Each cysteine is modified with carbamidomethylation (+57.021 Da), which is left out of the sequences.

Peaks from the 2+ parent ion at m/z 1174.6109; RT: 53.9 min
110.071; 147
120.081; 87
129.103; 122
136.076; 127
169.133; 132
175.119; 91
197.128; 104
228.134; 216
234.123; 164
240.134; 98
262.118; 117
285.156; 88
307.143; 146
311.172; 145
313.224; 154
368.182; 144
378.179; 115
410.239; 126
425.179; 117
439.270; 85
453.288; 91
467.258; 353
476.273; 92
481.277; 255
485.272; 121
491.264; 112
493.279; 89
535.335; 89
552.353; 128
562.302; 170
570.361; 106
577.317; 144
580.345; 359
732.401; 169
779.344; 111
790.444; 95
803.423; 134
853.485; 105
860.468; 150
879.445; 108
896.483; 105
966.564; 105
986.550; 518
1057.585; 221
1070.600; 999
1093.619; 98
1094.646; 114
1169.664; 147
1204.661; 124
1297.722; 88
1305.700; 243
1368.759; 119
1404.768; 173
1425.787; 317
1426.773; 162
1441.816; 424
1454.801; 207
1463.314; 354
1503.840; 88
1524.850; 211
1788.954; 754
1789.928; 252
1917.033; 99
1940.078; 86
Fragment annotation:
- 307.14: y2+
- 378.18: y3+
- 491.26: y4+
- 562.30: y5+
- 732.40: y7+
- 860.47: y9+
- 1070.60: y11+
- 1169.66: y12+
- 1297.72: y13+
- 1368.76: y14+
- 1425.79: y15+
- 1524.85: y16+
- 262.12: b2+
- 425.18: b3+
- 129.10: y1-H2O+
- 234.12: a2+
- 228.13: VGA internal
- 120.08: immonium F
- 136.08: immonium Y
Proposed peptide: NFYGGN[+0.9840]GIVGAQVPLGAGIALACK (favoured, 75%); alternatively NFYGGNGIVGAQVPLGAGIALACK isolated at M+1 (outside chance, 20%)
The 1 Da shift has two readings: isotope or deamidation.
Protein match: Pyruvate dehydrogenase E1 component subunit alpha, somatic form, mitochondrial (PDHA1, A7MB35)
Precursor neutral mass: 2347.207 Da

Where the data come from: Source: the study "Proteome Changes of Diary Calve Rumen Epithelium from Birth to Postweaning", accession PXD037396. Biological source: Bos taurus. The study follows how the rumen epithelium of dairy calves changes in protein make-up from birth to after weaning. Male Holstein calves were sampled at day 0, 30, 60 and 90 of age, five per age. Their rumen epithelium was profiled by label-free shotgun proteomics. Proteins were proteolysed with trypsin. The spectra come from Q Exactive HF, and fragmentation was by HCD.